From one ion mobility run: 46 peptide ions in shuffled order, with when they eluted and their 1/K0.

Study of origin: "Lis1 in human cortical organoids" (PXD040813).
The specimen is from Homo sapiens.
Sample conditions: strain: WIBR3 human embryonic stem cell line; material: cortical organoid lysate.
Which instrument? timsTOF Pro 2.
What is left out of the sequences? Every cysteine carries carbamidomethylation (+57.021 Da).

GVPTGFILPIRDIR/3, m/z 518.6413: 64.1 min, 1/K0 0.728
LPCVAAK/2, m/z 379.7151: 14.9 min, 1/K0 0.706
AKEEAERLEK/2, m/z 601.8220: 3.6 min, 1/K0 0.869
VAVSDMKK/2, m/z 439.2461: 6.4 min, 1/K0 0.776
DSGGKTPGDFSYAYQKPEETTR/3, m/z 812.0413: 31.4 min, 1/K0 0.913
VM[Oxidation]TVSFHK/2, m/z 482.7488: 11.9 min, 1/K0 0.802
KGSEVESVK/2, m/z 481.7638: 1.7 min, 1/K0 0.764
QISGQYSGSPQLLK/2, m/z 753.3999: 37.1 min, 1/K0 1.000
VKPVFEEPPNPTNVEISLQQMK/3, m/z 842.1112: 63.3 min, 1/K0 0.947
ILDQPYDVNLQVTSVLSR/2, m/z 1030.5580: 71.7 min, 1/K0 1.152
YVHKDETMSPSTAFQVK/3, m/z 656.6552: 35.1 min, 1/K0 0.836
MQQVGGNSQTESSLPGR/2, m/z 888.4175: 23.8 min, 1/K0 1.026
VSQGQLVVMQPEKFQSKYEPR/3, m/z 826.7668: 44.3 min, 1/K0 1.011
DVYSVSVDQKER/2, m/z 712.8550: 23.2 min, 1/K0 0.982
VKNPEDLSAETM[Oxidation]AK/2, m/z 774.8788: 18.6 min, 1/K0 0.980
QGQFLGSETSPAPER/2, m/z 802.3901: 31.3 min, 1/K0 0.980
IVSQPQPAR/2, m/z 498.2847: 9.4 min, 1/K0 0.792
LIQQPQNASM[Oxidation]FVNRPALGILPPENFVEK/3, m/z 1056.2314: 67.8 min, 1/K0 1.033
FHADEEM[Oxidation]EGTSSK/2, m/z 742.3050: 7.3 min, 1/K0 0.931
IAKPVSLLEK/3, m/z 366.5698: 29.0 min, 1/K0 0.700
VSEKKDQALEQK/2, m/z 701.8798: 7.7 min, 1/K0 0.956
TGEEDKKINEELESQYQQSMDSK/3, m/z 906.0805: 40.2 min, 1/K0 0.933
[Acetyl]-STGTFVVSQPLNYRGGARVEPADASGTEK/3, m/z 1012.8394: 51.8 min, 1/K0 1.068
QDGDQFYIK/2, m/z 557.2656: 30.7 min, 1/K0 0.850
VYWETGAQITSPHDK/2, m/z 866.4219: 36.5 min, 1/K0 1.056
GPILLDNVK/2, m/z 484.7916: 45.0 min, 1/K0 0.783
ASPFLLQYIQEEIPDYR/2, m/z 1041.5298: 89.2 min, 1/K0 1.149
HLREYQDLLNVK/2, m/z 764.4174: 52.0 min, 1/K0 1.031
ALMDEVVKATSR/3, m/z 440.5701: 43.4 min, 1/K0 0.726
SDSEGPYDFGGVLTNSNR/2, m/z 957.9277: 55.4 min, 1/K0 1.091
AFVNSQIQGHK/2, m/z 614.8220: 13.3 min, 1/K0 0.889
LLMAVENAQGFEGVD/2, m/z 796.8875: 67.2 min, 1/K0 1.002
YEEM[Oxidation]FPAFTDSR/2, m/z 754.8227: 48.4 min, 1/K0 0.954
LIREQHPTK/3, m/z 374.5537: 3.6 min, 1/K0 0.676
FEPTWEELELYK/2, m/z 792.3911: 67.3 min, 1/K0 1.007
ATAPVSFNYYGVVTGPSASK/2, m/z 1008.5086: 58.2 min, 1/K0 1.123
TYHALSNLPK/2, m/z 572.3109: 21.7 min, 1/K0 0.886
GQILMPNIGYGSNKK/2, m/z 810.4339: 41.5 min, 1/K0 1.038
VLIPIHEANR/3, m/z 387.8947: 28.9 min, 1/K0 0.732
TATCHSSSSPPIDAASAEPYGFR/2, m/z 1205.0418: 41.8 min, 1/K0 1.198
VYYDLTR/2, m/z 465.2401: 28.7 min, 1/K0 0.801
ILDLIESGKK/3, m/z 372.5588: 33.7 min, 1/K0 0.697
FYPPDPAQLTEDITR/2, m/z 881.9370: 66.9 min, 1/K0 1.063
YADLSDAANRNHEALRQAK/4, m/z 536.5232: 20.0 min, 1/K0 0.804
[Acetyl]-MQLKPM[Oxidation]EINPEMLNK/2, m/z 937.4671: 59.3 min, 1/K0 1.104
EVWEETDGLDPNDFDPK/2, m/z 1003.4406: 61.3 min, 1/K0 1.105